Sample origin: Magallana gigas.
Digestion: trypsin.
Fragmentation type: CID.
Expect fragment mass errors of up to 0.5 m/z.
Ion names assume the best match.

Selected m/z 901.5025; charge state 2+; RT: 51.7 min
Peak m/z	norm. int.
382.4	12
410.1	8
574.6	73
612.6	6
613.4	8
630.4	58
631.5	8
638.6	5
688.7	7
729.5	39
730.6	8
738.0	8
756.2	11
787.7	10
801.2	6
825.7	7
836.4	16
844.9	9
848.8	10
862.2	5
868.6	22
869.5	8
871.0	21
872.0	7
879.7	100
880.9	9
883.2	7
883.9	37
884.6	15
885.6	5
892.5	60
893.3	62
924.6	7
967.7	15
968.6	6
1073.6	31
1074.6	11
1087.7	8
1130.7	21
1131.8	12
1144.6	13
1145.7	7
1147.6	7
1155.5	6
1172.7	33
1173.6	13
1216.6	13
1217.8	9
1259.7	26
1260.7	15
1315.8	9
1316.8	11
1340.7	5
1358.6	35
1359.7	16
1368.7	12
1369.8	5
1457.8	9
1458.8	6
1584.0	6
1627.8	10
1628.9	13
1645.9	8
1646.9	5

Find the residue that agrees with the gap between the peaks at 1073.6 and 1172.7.
Gap: 99.1 | Match: valine (V) | Residue mass: 99.1

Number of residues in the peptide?
The peptide has 17 residues.

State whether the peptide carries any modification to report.
Negative.

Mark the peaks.
y10++ = 574.6, prec-H2O++ = 892.5, y6 = 630.4, y7 = 729.5, b11 = 1172.7, b10 = 1073.6, y11-NH3 = 1259.7, y8-NH3 = 868.6, y10-NH3 = 1130.7, y9-NH3 = 967.7, y11-NH3 isotope = 1260.7, a11 = 1144.6, b11 isotope = 1173.6, b16 isotope = 1628.9, b13 = 1368.7, y10-NH3 isotope = 1131.8, b10 isotope = 1074.6, b16 = 1627.8, y14++ = 787.7, y13-NH3 = 1457.8, y15++ = 844.9, b5-NH3 = 410.1, y8-NH3 isotope = 869.5, y6 isotope = 631.5, y7 isotope = 730.6, y6-NH3 = 613.4, y13++ = 738.0, y10 = 1147.6, y12++ = 688.7, y9-NH3 isotope = 968.6, y13-NH3 isotope = 1458.8, b11-NH3 = 1155.5, b8-NH3 = 801.2, a13 = 1340.7, b13 isotope = 1369.8

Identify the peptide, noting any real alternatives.
* GGNVVVEYVRVPVGTTR	99%

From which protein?
ATP synthase subunit b (A0A8W8J0D1), residues 115 to 131 (not unique: other genes encoding it, 6).